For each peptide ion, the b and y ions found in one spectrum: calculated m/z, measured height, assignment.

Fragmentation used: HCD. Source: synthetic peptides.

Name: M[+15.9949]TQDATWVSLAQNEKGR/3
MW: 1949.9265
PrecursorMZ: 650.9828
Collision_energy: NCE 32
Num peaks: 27
175.119 130 y_1
232.140 110 y_2
249.090 200 b_2
360.235 140 y_3
377.149 40 b_3
401.712 160 y_7^2+
458.254 120 y_8^2+
489.278 90 y_4
492.176 60 b_4
501.770 320 y_9^2+
551.304 310 y_10^2+
563.213 40 b_5
603.321 240 y_5
644.344 350 y_11^2+
664.261 40 b_6
694.868 260 y_12^2+
730.386 150 y_13^2+
731.379 350 y_6
787.900 380 y_14^2+
802.417 739 y_7
850.340 40 b_7
851.929 210 y_15^2+
902.453 60 y_16^2+
915.501 250 y_8
1002.533 999 y_9
1101.601 440 y_10
1287.680 130 y_11

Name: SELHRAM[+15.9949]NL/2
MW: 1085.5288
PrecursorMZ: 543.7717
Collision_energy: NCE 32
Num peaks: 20
132.102 60 y_1
217.082 999 b_2
246.145 170 y_2
330.166 60 b_3
347.685 150 b_6^2+
379.192 519 y_6^2+
393.180 50 y_3
421.203 320 b_7^2+
435.734 509 y_7^2+
467.225 130 b_4
478.224 380 b_8^2+
500.256 80 y_8^2+
620.318 420 y_5
623.326 210 b_5
694.363 300 b_6
757.377 759 y_6
841.398 140 b_7
870.461 380 y_7
955.441 60 b_8
999.504 20 y_8

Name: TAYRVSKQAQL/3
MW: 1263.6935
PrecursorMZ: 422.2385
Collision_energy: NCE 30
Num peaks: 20
132.102 280 y_1
173.092 529 b_2
246.632 40 b_4^2+
260.160 80 y_2
296.166 40 b_5^2+
331.198 40 y_3
403.730 40 b_7^2+
459.256 150 y_4
465.280 50 y_8^2+
467.759 180 b_8^2+
492.257 70 b_4
503.277 160 b_9^2+
546.812 999 y_9^2+
567.307 50 b_10^2+
582.330 729 y_10^2+
591.325 50 b_5
678.357 100 b_6
773.452 20 y_7
806.452 70 b_7
934.510 20 b_8

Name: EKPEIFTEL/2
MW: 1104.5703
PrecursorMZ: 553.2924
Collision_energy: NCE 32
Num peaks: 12
132.102 999 y_1
258.145 177 b_2
261.145 164 y_2
362.192 152 y_3
423.224 51 b_7^2+
484.240 76 b_4
509.261 38 y_4
597.324 291 b_5
744.393 228 b_6
845.440 266 b_7
848.440 101 y_7
974.483 215 b_8

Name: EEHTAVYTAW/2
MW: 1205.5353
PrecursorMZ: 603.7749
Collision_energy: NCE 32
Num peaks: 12
205.097 999 y_1
276.134 370 y_2
396.151 140 b_3
497.199 140 b_4
539.254 40 y_9^2+
540.245 80 y_4
568.236 440 b_5
639.314 100 y_5
667.305 619 b_6
830.368 210 b_7
931.416 120 b_8
1002.453 120 b_9

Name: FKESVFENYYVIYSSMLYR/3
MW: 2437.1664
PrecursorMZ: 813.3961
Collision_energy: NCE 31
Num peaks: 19
175.119 160 y_1
276.171 50 b_2
338.182 110 y_2
451.266 120 y_3
582.307 100 y_4
591.314 100 b_5
654.301 40 b_10^2+
669.339 330 y_5
738.382 90 b_6
756.371 639 y_6
867.425 50 b_7
919.434 999 y_7
981.468 100 b_8
1032.518 659 y_8
1131.587 330 y_9
1144.531 100 b_9
1294.650 60 y_10
1307.594 120 b_10
1406.663 120 b_11